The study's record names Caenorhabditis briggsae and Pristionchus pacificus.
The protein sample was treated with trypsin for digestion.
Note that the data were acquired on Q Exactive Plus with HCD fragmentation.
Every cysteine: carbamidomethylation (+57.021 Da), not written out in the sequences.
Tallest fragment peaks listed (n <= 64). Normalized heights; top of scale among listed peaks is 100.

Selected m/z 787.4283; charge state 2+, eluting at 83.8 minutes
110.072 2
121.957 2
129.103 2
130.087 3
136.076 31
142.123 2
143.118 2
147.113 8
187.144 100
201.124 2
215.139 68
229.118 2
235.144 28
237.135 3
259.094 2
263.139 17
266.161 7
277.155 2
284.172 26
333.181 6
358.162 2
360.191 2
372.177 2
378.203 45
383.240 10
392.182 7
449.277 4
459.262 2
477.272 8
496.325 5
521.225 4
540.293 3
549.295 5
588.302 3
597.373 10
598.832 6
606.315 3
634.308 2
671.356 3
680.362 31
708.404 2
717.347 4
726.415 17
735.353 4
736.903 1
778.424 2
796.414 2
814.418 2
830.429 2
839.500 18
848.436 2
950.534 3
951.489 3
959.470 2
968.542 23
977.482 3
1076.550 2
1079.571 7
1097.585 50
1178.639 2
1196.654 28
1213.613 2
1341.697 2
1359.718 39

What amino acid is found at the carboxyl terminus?
K = lysine.

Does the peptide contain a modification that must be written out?
No, there is none to report.

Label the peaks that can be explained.
y1 +K (147.113), y2 +H (284.172), y3 +V (383.240), y4 +L (496.325), y5 +T (597.373), y6 +E (726.415), y7 +L (839.500), y8 +E (968.542), y9 +E (1097.585), y9++ (549.295), y10 +V (1196.654), y10++ (598.832), y11 +Y (1359.718), y11++ (680.362), y12++ +I (736.903), b2 +TI (215.139), b3 +Y (378.203), b4 +V (477.272), b5 +E (606.315), b6 +E (735.353), b7 +L (848.436), b8 +E (977.482), y1-H2O (129.103), y1-NH3 (130.087), y2-H2O (266.161), y6-H2O (708.404), y8-H2O (950.534), y9-H2O (1079.571), y9-H2O++ (540.293), y10-H2O (1178.639), y11-H2O (1341.697), y11-H2O++ (671.356), b3-H2O (360.191), b4-H2O (459.262), b5-H2O (588.302), b6-H2O (717.347), b7-H2O (830.429), b8-H2O (959.470), a2 (187.144), a4 (449.277), p-H2O++ (778.424), internal VE-CO (201.124), internal VE (229.118), internal YV-CO (235.144), internal VH (237.135), internal EE (259.094), internal YV (263.139), internal IY (277.155), internal VEE (358.162), internal EEL (372.177), internal YVE (392.182), internal YVEE (521.225), immonium H (110.072), immonium Y (136.076)

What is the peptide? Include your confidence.
TIYVEELETLVHK
Assignment confidence: very strong
Alternatives: n/a